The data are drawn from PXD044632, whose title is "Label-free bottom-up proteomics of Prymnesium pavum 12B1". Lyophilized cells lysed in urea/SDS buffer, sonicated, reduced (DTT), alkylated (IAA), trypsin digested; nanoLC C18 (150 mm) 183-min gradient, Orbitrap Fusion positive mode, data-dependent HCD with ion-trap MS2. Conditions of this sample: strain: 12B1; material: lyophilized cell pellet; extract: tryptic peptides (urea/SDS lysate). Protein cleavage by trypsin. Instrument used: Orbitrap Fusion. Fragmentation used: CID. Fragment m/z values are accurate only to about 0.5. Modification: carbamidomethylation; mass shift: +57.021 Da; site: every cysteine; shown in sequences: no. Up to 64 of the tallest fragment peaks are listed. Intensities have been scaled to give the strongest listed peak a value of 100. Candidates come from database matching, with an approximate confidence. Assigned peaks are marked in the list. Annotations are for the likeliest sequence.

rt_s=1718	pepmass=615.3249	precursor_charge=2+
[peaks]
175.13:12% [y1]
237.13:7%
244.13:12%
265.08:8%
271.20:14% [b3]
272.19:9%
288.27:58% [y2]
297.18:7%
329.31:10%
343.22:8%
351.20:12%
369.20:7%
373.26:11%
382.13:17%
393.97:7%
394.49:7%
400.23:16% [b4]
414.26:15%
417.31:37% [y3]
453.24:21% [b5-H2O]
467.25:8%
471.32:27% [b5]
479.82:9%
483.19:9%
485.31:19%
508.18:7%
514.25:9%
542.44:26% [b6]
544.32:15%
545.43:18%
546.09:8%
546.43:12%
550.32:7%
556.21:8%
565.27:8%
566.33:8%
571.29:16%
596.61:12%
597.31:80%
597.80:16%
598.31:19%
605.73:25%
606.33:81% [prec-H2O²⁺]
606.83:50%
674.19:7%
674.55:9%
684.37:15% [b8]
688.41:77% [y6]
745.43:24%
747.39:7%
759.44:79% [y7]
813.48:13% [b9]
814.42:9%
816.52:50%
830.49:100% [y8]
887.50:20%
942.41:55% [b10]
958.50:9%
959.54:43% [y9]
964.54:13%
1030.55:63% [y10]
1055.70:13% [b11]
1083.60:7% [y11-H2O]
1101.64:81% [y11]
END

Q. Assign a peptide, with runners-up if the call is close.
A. KAAEAAAAEELR
Reliability: firm, 99%

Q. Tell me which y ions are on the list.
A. y1, y2, y3, y6, y7, y8, y9, y10 and y11.